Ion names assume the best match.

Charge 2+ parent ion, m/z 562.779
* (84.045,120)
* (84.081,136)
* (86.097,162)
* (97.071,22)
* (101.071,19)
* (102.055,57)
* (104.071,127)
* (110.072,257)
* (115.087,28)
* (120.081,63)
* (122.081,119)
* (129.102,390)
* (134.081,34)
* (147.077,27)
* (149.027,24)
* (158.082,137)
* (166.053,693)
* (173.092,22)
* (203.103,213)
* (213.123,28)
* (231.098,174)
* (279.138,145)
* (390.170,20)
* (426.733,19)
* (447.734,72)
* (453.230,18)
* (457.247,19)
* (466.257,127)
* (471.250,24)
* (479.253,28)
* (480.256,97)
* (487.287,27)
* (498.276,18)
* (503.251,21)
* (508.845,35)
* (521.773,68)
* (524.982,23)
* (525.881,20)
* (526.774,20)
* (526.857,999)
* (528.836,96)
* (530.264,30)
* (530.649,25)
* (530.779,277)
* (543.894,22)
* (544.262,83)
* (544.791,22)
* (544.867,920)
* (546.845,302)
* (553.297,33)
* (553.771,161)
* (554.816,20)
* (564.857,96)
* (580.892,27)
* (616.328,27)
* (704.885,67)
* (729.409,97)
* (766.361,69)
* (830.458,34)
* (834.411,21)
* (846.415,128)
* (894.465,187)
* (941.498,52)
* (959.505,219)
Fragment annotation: 166.053 y1 +M[+15.9949] | 279.138 y2 +I | 766.361 y6 | 894.465 y7 +K | 447.734 y7++ | 231.098 b2 +TE | 487.287 b4 +KK | 846.415 b7 +TEE | 959.505 b8 +I | 480.256 b8++ | 390.170 y3-H2O | 830.458 y7-CH4SO | 503.251 y8-H2O++ | 941.498 b8-H2O | 471.250 b8-H2O++ | 203.103 a2 | 530.779 precursor-CH4SO++ | 553.771 precursor-H2O++ | 84.045 E-H2O immonium | 84.081 K-NH3 immonium | 86.097 L/I immonium | 102.055 E immonium
Candidates, best first:
- TEKKTEEIM[+15.9949] - very high
Mods: oxidation on M9
Elemental formula: C46H81N11O19S
Calculated mass: 1123.5431 Da
Share of listed intensity explained: 40%
Bond coverage: 5 of 8
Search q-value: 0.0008

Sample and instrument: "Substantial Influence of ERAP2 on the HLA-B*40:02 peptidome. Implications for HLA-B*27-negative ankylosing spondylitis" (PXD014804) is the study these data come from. Organism of origin: Homo sapiens. The peptides were analyzed without enzymatic digestion. The instrument in this experiment was Q Exactive; ions were fragmented by HCD.